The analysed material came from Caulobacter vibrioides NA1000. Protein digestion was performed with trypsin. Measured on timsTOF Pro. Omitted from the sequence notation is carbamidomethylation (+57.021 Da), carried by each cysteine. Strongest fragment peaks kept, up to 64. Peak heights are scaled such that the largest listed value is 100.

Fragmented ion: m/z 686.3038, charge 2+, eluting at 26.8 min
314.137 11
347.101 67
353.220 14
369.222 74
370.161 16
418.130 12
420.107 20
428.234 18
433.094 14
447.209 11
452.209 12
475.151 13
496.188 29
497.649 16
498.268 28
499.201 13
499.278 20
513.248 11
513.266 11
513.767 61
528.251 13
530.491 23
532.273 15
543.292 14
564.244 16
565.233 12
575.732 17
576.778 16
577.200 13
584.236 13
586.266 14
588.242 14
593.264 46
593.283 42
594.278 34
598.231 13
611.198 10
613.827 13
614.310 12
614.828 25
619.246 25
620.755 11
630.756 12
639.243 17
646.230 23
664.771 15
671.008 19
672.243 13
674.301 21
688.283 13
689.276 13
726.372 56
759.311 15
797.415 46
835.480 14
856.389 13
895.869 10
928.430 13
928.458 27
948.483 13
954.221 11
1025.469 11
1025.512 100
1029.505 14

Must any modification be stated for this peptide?
No modifications to list.

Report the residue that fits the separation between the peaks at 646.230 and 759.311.
Subtraction gives 113.081, which matches the residue mass of leucine or isoleucine (L/I) (113.084).

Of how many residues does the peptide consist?
It contains 12 residues.

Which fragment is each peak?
[(369.22, "y3 +PPR"), (498.27, "y4 +E"), (726.37, "y6 +LD"), (797.42, "y7 +A"), (928.46, "y8 +M"), (1025.51, "y9 +P"), (513.27, "y9^2"), (593.26, "y10^2 +C"), (347.10, "b3 +GEC"), (646.23, "b6 +PMA"), (759.31, "b7 +L"), (528.25, "int(PMALD)")]

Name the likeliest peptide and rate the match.
GECPMALDEPPR - secure